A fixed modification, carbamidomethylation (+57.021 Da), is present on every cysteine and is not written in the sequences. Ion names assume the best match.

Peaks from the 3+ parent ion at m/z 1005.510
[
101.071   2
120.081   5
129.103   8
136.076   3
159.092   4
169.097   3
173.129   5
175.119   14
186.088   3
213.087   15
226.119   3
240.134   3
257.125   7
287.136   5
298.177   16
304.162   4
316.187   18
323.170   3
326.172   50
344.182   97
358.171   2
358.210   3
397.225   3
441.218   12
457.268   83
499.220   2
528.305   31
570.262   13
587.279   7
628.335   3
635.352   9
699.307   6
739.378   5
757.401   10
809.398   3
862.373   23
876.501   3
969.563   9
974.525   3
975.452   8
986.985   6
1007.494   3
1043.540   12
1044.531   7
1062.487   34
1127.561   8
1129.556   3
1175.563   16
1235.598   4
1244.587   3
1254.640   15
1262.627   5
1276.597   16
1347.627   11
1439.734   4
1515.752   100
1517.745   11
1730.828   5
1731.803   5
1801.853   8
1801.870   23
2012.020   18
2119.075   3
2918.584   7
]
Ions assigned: 101.071 (Imm-Q); 136.076 (Imm-Y); 169.097 (int(PA)); 175.119 (y1); 186.088 (int(NA)); 213.087 (b2-H2O); 240.134 (int(PAA)); 257.125 (int(NAA)); 287.136 (y2-NH3); 304.162 (y2); 316.187 (a3); 326.172 (b3-H2O); 344.182 (b3); 358.171 (int(TNAA)); 441.218 (y3); 457.268 (b4); 528.305 (b5); 570.262 (y4); 699.307 (y5); 757.401 (b7); 862.373 (y6); 975.452 (y7); 1043.540 (b10); 1062.487 (y8); 1129.556 (y22++); 1175.563 (y9); 1235.598 (y24-NH3++); 1276.597 (y10); 1515.752 (y13); 1730.828 (y16); 1801.870 (y17)
Candidate: (ac)-TSLLAQTTNAAVAGGTPAATLSLYEEHER - very strong, 99%
PTMs: acetylation on the N-terminus
Monoisotopic mass: 3013.4993 Da
Backbone bonds with an ion: 18 of 28
Protein match: Proteasome regulatory ATPase subunit 3 (Tb06.3A7.520, D6XHJ3)
Residues: 2-30
Stretches of unproven order: T1-L3, Q6-T7, T8-A10, A11-V12, G14-T16, P17-A19

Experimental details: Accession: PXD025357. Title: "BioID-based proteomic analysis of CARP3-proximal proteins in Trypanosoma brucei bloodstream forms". Source organism: Trypanosoma brucei. The protease used was trypsin. The instrument in this experiment was Q Exactive. Charge deconvolution was applied to those fragments whose charge was readable.